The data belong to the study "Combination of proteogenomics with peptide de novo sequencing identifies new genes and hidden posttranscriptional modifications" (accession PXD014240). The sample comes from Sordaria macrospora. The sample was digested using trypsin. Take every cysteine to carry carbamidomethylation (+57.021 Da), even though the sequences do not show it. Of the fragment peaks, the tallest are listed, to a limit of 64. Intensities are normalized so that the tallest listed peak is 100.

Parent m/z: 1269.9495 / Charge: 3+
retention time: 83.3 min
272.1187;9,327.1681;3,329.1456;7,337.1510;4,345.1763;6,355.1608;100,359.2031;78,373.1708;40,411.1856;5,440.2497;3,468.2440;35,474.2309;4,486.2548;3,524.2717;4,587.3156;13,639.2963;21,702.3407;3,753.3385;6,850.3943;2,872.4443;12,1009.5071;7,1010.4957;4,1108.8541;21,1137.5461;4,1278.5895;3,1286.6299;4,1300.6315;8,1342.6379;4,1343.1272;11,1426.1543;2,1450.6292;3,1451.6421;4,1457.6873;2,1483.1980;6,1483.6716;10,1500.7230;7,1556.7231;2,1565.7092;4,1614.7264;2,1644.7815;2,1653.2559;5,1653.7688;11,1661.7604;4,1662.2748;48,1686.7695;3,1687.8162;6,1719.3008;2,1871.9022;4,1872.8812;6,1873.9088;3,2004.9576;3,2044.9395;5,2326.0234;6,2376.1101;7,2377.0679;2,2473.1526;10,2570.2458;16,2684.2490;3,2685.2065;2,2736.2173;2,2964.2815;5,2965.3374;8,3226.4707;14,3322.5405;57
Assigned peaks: y3 +PSR = 359.2031; y4 +D = 474.2309; y5 +I = 587.3156; y6 +D = 702.3407; y8 +GI = 872.4443; y10 +QH = 1137.5461; y11 +Y = 1300.6315; y13 +SI = 1500.7230; y16 +SVW = 1872.8812; y18 +GD = 2044.9395; y21 +PPH = 2376.1101; y22 +P = 2473.1526; y23 +P = 2570.2458; y25 +GG = 2684.2490; y25++ = 1342.6379; y31 = 3322.5405; y31++ = 1661.7604; b2 +[Acetyl]-TQ = 272.1187; b3 +T = 373.1708; b4 +L = 486.2548; b9 = 1009.5071; y31-NH3++ = 1653.2559; b3-H2O = 355.1608; b4-H2O = 468.2440; b20-H2O = 2004.9576; b23-H2O = 2377.0679; a3 = 345.1763; internal-PPSE = 411.1856; internal-QTLP = 440.2497; internal-PPSEL = 524.2717; internal-PPSELD = 639.2963; y31-NH3++ isotope = 1653.7688
Proposed sequence: [Acetyl]-TQTLPPSELDGGPPPPHGDSVWSIYQHGIDIDPSR
Reliability: fairly high, 90%
Modified residues: acetylation on the N-terminus; Elemental formula: C169H251N45O56; Calculated mass: 3806.8176 Da; Precursor error: +2.4 ppm; Intensity explained: 71%; Protein match: AMP-dependent synthetase/ligase domain-containing protein (SMACR_06058, A0A8S8ZJX8); Protein positions: 2-36; Measured neutral mass: 3806.827 Da; Order not shown by the fragments: T1-Q2, P5-L9, P15-H17, G18-D19, S20-W22, S23-I24, Q26-H27, G28-I29, P33-R35